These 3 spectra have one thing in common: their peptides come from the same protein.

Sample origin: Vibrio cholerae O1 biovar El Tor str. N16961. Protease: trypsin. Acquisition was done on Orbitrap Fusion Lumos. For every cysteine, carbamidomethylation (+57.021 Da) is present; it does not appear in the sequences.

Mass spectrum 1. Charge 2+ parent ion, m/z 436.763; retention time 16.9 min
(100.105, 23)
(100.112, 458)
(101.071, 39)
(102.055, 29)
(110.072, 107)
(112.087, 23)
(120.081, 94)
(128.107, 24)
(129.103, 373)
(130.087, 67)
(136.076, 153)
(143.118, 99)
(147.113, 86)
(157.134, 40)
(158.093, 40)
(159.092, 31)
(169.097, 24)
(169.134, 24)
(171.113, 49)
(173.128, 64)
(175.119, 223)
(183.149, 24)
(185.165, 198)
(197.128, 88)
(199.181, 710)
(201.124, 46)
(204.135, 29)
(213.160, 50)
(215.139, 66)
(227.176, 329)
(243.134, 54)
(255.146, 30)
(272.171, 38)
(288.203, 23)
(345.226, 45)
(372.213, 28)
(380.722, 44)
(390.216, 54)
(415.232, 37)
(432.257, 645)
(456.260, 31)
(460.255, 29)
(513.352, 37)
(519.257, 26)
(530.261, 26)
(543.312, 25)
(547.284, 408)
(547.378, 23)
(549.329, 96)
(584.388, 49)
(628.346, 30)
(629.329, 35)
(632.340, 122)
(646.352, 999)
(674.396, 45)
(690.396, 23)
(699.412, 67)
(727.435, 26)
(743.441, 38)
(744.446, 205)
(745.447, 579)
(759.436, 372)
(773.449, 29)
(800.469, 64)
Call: ILVDSGIR (very high, 99%)
Labelled peaks:
(100.105, 23) unknown
(100.112, 458) unknown
(101.071, 39) unknown
(102.055, 29) unknown
(110.072, 107) unknown
(112.087, 23) imm(R-NH3)
(120.081, 94) unknown
(128.107, 24) unknown
(129.103, 373) unknown
(130.087, 67) unknown
(136.076, 153) unknown
(143.118, 99) int GI-CO
(147.113, 86) unknown
(157.134, 40) unknown
(158.093, 40) y1-NH3
(159.092, 31) unknown
(169.097, 24) unknown
(169.134, 24) unknown
(171.113, 49) int GI
(173.128, 64) unknown
(175.119, 223) y1
(183.149, 24) unknown
(185.165, 198) int LV-CO
(197.128, 88) unknown
(199.181, 710) a2
(201.124, 46) unknown
(204.135, 29) unknown
(213.160, 50) int LV
(215.139, 66) unknown
(227.176, 329) b2
(243.134, 54) unknown
(255.146, 30) unknown
(272.171, 38) unknown
(288.203, 23) y2
(345.226, 45) y3
(372.213, 28) unknown
(380.722, 44) unknown
(390.216, 54) unknown
(415.232, 37) y4-NH3
(432.257, 645) y4
(456.260, 31) unknown
(460.255, 29) unknown
(513.352, 37) unknown
(519.257, 26) unknown
(530.261, 26) y5-NH3
(543.312, 25) unknown
(547.284, 408) y5
(547.378, 23) unknown
(549.329, 96) unknown
(584.388, 49) unknown
(628.346, 30) y6-H2O
(629.329, 35) y6-NH3
(632.340, 122) unknown
(646.352, 999) y6
(674.396, 45) unknown
(690.396, 23) unknown
(699.412, 67) unknown
(727.435, 26) unknown
(743.441, 38) unknown
(744.446, 205) unknown
(745.447, 579) unknown
(759.436, 372) y7
(773.449, 29) unknown
(800.469, 64) unknown

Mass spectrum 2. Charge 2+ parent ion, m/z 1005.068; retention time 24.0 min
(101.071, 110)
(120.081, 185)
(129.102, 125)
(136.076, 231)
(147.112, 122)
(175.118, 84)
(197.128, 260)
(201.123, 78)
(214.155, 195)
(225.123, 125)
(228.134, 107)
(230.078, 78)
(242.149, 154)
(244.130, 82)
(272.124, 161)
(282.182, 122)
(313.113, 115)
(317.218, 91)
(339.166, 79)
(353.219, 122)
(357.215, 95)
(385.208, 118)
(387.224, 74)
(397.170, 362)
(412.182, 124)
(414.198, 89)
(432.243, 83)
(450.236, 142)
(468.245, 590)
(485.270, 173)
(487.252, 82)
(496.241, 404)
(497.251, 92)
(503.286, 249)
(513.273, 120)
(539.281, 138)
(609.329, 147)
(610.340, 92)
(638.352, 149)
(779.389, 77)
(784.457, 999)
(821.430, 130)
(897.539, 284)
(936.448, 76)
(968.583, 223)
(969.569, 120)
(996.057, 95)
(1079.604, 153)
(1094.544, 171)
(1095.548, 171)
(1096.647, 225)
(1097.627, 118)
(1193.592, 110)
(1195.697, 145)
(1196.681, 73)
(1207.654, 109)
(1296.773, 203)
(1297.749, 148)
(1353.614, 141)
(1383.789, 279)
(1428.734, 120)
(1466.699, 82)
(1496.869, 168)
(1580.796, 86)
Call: QLDGVLSTVQALPAIADAVK (very high, 99%)
Labelled peaks:
(101.071, 110) a1
(120.081, 185) unknown
(129.102, 125) y1-H2O
(136.076, 231) unknown
(147.112, 122) y1
(175.118, 84) unknown
(197.128, 260) unknown
(201.123, 78) int LS
(214.155, 195) a2
(225.123, 125) b2-NH3
(228.134, 107) int VQ
(230.078, 78) unknown
(242.149, 154) b2
(244.130, 82) unknown
(272.124, 161) int DGV
(282.182, 122) int ALP
(313.113, 115) unknown
(317.218, 91) y3
(339.166, 79) b3-H2O
(353.219, 122) int ALPA
(357.215, 95) int GVLS
(385.208, 118) int LDGV
(387.224, 74) unknown
(397.170, 362) b4-NH3
(412.182, 124) unknown
(414.198, 89) b4
(432.243, 83) y4
(450.236, 142) unknown
(468.245, 590) int PAIAD
(485.270, 173) y5-H2O
(487.252, 82) unknown
(496.241, 404) b5-NH3
(497.251, 92) unknown
(503.286, 249) y5
(513.273, 120) b5
(539.281, 138) int PAIADA
(609.329, 147) b6-NH3
(610.340, 92) unknown
(638.352, 149) unknown
(779.389, 77) unknown
(784.457, 999) y8
(821.430, 130) unknown
(897.539, 284) y9
(936.448, 76) unknown
(968.583, 223) y10
(969.569, 120) unknown
(996.057, 95) prec-H2O++
(1079.604, 153) y11-NH3
(1094.544, 171) unknown
(1095.548, 171) b11-NH3
(1096.647, 225) y11
(1097.627, 118) unknown
(1193.592, 110) unknown
(1195.697, 145) y12
(1196.681, 73) unknown
(1207.654, 109) b12-H2O
(1296.773, 203) y13
(1297.749, 148) unknown
(1353.614, 141) unknown
(1383.789, 279) y14
(1428.734, 120) unknown
(1466.699, 82) unknown
(1496.869, 168) y15
(1580.796, 86) unknown

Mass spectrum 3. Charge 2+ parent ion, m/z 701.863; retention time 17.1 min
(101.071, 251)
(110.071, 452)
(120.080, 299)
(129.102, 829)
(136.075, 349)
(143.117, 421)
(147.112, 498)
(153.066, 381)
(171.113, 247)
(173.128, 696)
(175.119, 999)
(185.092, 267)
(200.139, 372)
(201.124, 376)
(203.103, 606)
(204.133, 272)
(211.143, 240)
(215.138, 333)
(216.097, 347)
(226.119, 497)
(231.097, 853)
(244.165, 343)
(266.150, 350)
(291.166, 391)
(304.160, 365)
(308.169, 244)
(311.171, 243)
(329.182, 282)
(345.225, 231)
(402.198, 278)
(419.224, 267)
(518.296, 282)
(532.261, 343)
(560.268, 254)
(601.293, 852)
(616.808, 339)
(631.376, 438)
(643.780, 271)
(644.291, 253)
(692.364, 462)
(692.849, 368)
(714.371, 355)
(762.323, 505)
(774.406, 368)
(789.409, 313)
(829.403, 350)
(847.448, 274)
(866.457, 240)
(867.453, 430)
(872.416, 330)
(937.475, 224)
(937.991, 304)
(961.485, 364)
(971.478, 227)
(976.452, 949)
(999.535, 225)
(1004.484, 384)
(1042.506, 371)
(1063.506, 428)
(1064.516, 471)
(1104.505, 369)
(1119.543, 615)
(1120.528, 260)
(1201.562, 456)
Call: GILDTEDAKDAVR (very high, 99%)
Labelled peaks:
(101.071, 251) unknown
(110.071, 452) unknown
(120.080, 299) unknown
(129.102, 829) unknown
(136.075, 349) unknown
(143.117, 421) a2
(147.112, 498) unknown
(153.066, 381) unknown
(171.113, 247) b2
(173.128, 696) unknown
(175.119, 999) y1
(185.092, 267) unknown
(200.139, 372) unknown
(201.124, 376) unknown
(203.103, 606) unknown
(204.133, 272) unknown
(211.143, 240) unknown
(215.138, 333) unknown
(216.097, 347) unknown
(226.119, 497) unknown
(231.097, 853) unknown
(244.165, 343) unknown
(266.150, 350) unknown
(291.166, 391) unknown
(304.160, 365) unknown
(308.169, 244) unknown
(311.171, 243) unknown
(329.182, 282) unknown
(345.225, 231) y3
(402.198, 278) unknown
(419.224, 267) unknown
(518.296, 282) unknown
(532.261, 343) unknown
(560.268, 254) y10++
(601.293, 852) unknown
(616.808, 339) y11++
(631.376, 438) unknown
(643.780, 271) unknown
(644.291, 253) unknown
(692.364, 462) unknown
(692.849, 368) prec-H2O++
(714.371, 355) unknown
(762.323, 505) unknown
(774.406, 368) y7
(789.409, 313) unknown
(829.403, 350) unknown
(847.448, 274) unknown
(866.457, 240) unknown
(867.453, 430) unknown
(872.416, 330) unknown
(937.475, 224) unknown
(937.991, 304) unknown
(961.485, 364) unknown
(971.478, 227) unknown
(976.452, 949) unknown
(999.535, 225) unknown
(1004.484, 384) unknown
(1042.506, 371) unknown
(1063.506, 428) unknown
(1064.516, 471) unknown
(1104.505, 369) unknown
(1119.543, 615) unknown
(1120.528, 260) unknown
(1201.562, 456) unknown

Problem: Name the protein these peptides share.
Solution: L-lactate dehydrogenase (lldD, Q9KKW6).

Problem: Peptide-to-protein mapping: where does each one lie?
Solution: GILDTEDAKDAVR (252-264), QLDGVLSTVQALPAIADAVK (279-298), ILVDSGIR (303-310).

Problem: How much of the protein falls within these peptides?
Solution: The protein has 378 residues and they cover 41 of them (11%).